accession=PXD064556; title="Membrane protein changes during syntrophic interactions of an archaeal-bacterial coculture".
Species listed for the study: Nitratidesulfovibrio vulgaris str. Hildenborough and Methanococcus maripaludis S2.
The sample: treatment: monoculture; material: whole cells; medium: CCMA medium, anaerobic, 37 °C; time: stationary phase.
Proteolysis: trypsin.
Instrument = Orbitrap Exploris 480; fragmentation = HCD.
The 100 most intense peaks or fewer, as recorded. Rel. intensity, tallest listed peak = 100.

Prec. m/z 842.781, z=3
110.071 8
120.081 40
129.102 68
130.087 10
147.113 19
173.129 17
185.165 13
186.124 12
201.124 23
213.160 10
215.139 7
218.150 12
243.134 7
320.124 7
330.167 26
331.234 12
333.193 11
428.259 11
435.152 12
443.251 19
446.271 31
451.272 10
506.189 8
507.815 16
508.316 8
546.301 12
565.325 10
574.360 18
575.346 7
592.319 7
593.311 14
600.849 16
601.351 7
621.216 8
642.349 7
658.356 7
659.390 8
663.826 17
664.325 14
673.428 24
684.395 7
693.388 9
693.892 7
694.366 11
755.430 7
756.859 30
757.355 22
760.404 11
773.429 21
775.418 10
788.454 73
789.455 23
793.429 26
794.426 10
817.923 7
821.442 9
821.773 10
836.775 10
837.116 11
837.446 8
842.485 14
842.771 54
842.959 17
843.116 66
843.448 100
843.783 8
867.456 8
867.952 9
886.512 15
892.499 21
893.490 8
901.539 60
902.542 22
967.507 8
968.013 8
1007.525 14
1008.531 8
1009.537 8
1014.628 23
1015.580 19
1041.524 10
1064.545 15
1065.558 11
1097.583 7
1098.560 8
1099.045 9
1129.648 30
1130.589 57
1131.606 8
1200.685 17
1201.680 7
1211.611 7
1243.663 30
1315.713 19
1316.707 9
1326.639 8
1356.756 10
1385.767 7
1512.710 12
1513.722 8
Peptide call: FGKLM[Oxidation]TVVDGFDADLIDVKDLAK
Match confidence: 0.99
Formula: C114H184N26O36S; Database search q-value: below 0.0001; From protein: Protein translation factor SUI1 homolog (MMP1406, Q6LXE5); Residues: 36-58; Protein's organism: Methanococcus maripaludis; Observed mass: 2525.321 Da
What each peak is:
147.113 → y1
218.150 → y2
331.234 → y3
574.360 → y5
673.428 → y6
788.454 → y7
901.539 → y8
451.272 → y8++
1014.628 → y9
507.815 → y9++
1129.648 → y10
565.325 → y10++
1200.685 → y11
600.849 → y11++
1315.713 → y12
658.356 → y12++
760.404 → y14++
817.923 → y15++
867.456 → y16++
967.507 → y18++
1097.583 → y20++
333.193 → b3
446.271 → b4
593.311 → b5
694.366 → b6
793.429 → b7
892.499 → b8
1007.525 → b9
1064.545 → b10
1211.611 → b11
1326.639 → b12
663.826 → b12++
1512.710 → b14
756.859 → b14++
1098.560 → b20++
129.102 → y1-H2O
130.087 → y1-NH3
201.124 → y2-NH3
775.418 → b7-H2O
821.442 → precursor-CH4SO+++
836.775 → precursor-H2O+++
186.124 → GK internal
320.124 → DGF internal
435.152 → DGFD internal
120.081 → immonium F
508.316 → y9++ 13C
601.351 → y11++ 13C
664.325 → b12++ 13C
757.355 → b14++ 13C
789.455 → y7 13C
794.426 → b7 13C
821.773 → precursor-CH4SO+++ 13C
837.116 → precursor-H2O+++ 13C
837.446 → precursor-H2O+++ 13C2
867.952 → y16++ 13C
902.542 → y8 13C
968.013 → y18++ 13C
1008.531 → b9 13C
1009.537 → b9 13C2
1201.680 → y11 13C
1316.707 → y12 13C
1513.722 → b14 13C
Probable second peptide in the scan: SLELIDELNINGTVR/2 at m/z 843.46, with b3 330.167, b4 443.251, y5 546.301, y6 659.390, y7 773.429, y8 886.512, y10 1130.589, y11 1243.663, y12 1356.756